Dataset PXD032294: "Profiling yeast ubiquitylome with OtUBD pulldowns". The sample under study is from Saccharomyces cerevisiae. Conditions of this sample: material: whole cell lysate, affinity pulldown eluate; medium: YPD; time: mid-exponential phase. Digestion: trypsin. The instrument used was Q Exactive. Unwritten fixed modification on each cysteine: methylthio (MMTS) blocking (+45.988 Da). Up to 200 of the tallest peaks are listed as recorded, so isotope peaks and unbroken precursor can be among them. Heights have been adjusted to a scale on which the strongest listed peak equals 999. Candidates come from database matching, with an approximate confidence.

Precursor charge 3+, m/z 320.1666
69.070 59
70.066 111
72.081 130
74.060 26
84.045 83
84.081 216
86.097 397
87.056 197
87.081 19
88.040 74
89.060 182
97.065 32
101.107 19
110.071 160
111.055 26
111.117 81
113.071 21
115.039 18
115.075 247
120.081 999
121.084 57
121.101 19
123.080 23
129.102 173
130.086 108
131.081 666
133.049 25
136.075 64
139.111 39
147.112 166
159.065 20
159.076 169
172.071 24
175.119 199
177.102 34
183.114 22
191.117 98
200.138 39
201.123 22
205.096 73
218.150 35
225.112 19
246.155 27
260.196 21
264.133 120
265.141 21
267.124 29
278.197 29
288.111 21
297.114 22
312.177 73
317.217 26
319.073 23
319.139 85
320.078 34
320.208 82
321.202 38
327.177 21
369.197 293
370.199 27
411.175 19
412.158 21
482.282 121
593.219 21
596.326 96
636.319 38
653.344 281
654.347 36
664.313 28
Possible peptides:
* SAFGNIGHR (almost certain, 99%)
Share of listed intensity explained: 59%
Bond coverage: 7 of 8
Protein: Suppressor of yeast profilin deletion (SYP1, P25623)
Position in protein: 297-305
Organism: Saccharomyces cerevisiae
Residues whose order the peaks leave open: S1-A2
Fragment ions:
ion	m/z
y1	175.119
y2	312.177
y3	369.197
y4	482.282
y5	596.326
y6	653.344
y6++	327.177
b2	159.076
y6-NH3	636.319
a2	131.081
internal GN	172.071
internal FG-CO	177.102
internal FG	205.096
internal FGN	319.139
immonium L/I	86.097
immonium N	87.056
immonium H	110.071
immonium F	120.081
immonium F isotope	121.084
y3 isotope	370.199
y6 isotope	654.347